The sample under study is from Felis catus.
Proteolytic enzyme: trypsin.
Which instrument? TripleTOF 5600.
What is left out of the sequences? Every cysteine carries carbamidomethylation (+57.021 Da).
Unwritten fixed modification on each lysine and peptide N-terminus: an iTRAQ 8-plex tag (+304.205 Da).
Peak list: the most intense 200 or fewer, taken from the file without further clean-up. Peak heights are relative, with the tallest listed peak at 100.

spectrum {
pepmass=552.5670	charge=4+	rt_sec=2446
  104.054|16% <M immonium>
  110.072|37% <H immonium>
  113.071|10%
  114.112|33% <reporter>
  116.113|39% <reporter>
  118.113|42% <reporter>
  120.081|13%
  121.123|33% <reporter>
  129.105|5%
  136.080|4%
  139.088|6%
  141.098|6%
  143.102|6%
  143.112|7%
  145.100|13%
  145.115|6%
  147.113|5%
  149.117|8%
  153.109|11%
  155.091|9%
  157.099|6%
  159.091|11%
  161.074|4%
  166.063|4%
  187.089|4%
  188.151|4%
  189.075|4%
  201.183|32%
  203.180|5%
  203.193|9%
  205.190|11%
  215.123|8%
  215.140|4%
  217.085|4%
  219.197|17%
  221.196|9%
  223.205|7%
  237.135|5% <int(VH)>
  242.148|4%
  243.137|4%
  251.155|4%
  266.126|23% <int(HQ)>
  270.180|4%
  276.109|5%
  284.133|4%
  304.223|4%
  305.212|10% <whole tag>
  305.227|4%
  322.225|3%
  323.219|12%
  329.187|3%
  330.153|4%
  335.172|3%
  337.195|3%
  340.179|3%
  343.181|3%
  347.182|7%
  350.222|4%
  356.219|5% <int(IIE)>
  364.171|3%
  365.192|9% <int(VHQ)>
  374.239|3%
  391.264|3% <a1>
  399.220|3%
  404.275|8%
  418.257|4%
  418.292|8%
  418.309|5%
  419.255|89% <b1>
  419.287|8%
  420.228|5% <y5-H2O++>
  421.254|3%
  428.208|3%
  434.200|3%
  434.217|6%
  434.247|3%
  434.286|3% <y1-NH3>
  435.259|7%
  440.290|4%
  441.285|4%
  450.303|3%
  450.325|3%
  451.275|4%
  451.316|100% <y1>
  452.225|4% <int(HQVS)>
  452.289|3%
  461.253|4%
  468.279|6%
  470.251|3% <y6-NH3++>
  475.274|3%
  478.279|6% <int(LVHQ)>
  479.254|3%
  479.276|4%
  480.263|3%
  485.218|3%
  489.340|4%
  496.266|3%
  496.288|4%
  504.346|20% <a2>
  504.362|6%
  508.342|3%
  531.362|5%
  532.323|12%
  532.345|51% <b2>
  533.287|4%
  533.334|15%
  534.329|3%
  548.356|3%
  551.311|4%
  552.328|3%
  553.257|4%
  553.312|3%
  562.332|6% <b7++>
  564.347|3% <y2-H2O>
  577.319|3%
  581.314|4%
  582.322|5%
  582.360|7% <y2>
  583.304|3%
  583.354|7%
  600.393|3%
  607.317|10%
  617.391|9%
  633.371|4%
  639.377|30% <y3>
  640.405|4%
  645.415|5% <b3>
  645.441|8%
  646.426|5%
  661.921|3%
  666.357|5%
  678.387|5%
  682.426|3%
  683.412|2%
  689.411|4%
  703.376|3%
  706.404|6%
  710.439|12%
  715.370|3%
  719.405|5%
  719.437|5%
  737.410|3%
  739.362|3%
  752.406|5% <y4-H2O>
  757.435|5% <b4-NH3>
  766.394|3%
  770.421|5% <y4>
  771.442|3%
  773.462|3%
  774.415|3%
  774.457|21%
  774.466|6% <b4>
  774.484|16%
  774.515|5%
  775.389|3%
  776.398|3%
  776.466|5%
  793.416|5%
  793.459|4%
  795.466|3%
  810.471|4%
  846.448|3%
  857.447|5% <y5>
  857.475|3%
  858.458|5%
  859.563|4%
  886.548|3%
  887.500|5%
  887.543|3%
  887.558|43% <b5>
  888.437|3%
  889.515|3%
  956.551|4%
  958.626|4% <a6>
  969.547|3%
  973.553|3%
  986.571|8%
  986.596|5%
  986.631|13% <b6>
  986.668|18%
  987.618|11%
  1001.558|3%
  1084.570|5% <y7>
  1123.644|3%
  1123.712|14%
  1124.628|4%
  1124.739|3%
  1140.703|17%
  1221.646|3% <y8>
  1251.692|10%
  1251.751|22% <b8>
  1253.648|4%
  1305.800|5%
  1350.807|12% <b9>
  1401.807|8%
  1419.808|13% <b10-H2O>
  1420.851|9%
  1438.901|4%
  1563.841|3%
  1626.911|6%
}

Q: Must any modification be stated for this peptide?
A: None to report.

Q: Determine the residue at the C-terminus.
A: Lysine, symbol K.

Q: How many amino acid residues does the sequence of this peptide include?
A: Residues: 14.

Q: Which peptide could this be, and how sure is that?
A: NIIELVHQVSMGMK
Estimated confidence: near certain, 99%

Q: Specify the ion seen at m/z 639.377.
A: m/z 639.377 is y3: the last 3 residues (GMK), charge 1+.